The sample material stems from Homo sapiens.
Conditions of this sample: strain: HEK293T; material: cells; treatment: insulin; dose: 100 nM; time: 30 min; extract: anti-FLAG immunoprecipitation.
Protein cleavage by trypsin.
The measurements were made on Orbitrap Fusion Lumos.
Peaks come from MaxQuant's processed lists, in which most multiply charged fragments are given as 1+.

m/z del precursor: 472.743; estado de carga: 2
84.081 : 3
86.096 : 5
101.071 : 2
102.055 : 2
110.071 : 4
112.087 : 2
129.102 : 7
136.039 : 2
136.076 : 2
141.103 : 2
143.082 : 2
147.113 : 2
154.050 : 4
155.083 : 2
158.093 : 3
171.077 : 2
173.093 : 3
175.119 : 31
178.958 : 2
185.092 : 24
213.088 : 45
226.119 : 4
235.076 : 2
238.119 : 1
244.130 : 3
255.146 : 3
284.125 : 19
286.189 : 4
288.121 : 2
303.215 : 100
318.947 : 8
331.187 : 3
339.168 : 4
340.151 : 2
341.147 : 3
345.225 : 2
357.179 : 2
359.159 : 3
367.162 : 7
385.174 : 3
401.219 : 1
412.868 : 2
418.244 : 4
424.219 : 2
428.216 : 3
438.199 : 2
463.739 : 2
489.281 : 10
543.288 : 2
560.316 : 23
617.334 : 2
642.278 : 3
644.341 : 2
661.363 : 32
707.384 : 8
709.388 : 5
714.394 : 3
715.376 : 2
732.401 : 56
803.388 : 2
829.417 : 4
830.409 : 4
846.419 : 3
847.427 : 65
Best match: PDATAADKR - near certain, 99%
Monoisotopic mass: 943.4723 Da
Intensity explained: 85%
Backbone bonds with an ion: 8 of 8
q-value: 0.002
From protein: AF4/FMR2 family member 4 (AFF4, Q9UHB7)
Protein's organism: Homo sapiens
Measured neutral mass: 943.471 Da
Termini: one end was not made by the enzyme
Order not shown by the fragments: none
Labelled peaks: 175.119 [y1], 303.215 [y2], 418.244 [y3], 489.281 [y4], 560.316 [y5], 661.363 [y6], 331.187 [y6^2+], 732.401 [y7], 847.427 [y8], 424.219 [y8^2+], 213.088 [b2], 284.125 [b3], 385.174 [b4], 642.278 [b7], 158.093 [y1-NH3], 286.189 [y2-NH3], 401.219 [y3-NH3], 543.288 [y5-NH3], 644.341 [y6-NH3], 714.394 [y7-H2O], 715.376 [y7-NH3], 829.417 [y8-H2O], 830.409 [y8-NH3], 367.162 [b4-H2O], 438.199 [b5-H2O], 185.092 [a2], 357.179 [a4], 463.739 [p-H2O^2+], 143.082 [internal-AA], 155.083 [internal-AT-H2O], 173.093 [internal-AT], 244.130 [internal-DK], 288.121 [internal-DAT], 359.159 [internal-DATA], 84.081 [imm K-NH3], 112.087 [imm R-NH3]